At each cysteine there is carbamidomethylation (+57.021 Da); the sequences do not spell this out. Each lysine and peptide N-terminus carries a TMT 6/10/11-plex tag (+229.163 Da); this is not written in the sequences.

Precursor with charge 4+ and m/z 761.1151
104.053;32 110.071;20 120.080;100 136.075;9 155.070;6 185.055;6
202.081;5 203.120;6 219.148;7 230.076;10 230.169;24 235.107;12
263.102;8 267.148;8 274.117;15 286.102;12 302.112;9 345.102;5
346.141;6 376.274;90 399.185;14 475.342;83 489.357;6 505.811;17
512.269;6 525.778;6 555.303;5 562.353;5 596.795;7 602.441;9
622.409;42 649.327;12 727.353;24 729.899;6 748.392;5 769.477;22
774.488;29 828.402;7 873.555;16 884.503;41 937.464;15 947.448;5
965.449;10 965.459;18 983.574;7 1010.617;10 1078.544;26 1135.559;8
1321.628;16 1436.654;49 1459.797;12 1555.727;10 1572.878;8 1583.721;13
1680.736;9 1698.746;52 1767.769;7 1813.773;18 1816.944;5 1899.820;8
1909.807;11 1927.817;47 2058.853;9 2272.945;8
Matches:
1. STHGDTHLGGEDFDN[+0.9840]NMVDFFVK | tentative
2. STHGDTHLGGEDFDNN[+0.9840]MVDFFVK | tentative
3. STHGDTHLGGEDFDNNMVDFFVK selected as M+1 | doubtful
Source protein: Heat shock protein 70 (NEMVEDRAFT_v1g195315, A7T144); Taxon: Nematostella vectensis; Observed mass: 3040.431 Da
Peaks accounted for for the leading candidate: {"imm. M": 104.053, "imm. H": 110.071, "imm. F": 120.080, "int. N[+0.9840]N-CO": 202.081, "int. N[+0.9840]N": 230.076, "tag ion": 230.169, "int. DF-CO": 235.107, "int. DF": 263.102, "int. DN[+0.9840]N": 345.102, "int. MVD": 346.141, "y1": 376.274, "y2": 475.342, "b3": 555.303, "b10^2": 596.795, "y3": 622.409, "b5": 727.353, "y4": 769.477, "b6": 828.402, "y5": 884.503, "a7": 937.464, "b7-H2O": 947.448, "b7": 965.459, "y6": 983.574, "b8": 1078.544, "b9": 1135.559, "b11": 1321.628, "b12": 1436.654, "a13": 1555.727, "b13": 1583.721, "b14-H2O": 1680.736, "b14": 1698.746, "b15": 1813.773, "a16": 1899.820, "b16-H2O": 1909.807, "b16": 1927.817, "b17": 2058.853, "b19": 2272.945}

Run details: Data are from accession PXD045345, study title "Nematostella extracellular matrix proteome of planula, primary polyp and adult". The sample derives from Nematostella vectensis. The sample: material: decellularized mesoglea (extracellular matrix). For digestion, trypsin was used. Instrument: Q Exactive.